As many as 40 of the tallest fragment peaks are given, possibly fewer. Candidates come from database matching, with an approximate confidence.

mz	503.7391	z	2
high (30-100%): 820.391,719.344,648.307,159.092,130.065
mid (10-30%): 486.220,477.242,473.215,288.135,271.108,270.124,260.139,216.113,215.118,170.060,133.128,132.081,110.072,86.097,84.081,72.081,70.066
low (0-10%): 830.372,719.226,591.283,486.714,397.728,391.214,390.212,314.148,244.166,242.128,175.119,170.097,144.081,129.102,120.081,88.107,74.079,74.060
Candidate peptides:
  WTAGNSNTR (0.99)
PTMs: none
Formula: C41H63N15O15
Protein match: Non-selective voltage-gated ion channel VDAC1 (VDAC1, P21796)
Position in protein: 210-218
Protein's organism: Homo sapiens
Order not shown by the fragments: N7-T8
Peaks accounted for:
ion	m/z
y1 +R	175.119
y3 +NT	390.212
y4 +S	477.242
y5 +N	591.283
y6 +G	648.307
y7 +A	719.344
y8 +T	820.391
b2 +WT	288.135
b2-H2O	270.124
a2	260.139
immonium T	74.060
immonium W	159.092

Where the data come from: Material from Homo sapiens was analysed. The sample: strain: HCA2-hTert; material: primary fibroblasts; genotype: ATG5 knockout; treatment: heavy SILAC labeling (13C6 Arg, 13C6 Lys); time: 4 days of labeling; medium: SILAC MEM with 15% dialyzed FBS; setting: confluent quiescent culture; fraction: 5. Fragment ions were generated by HCD.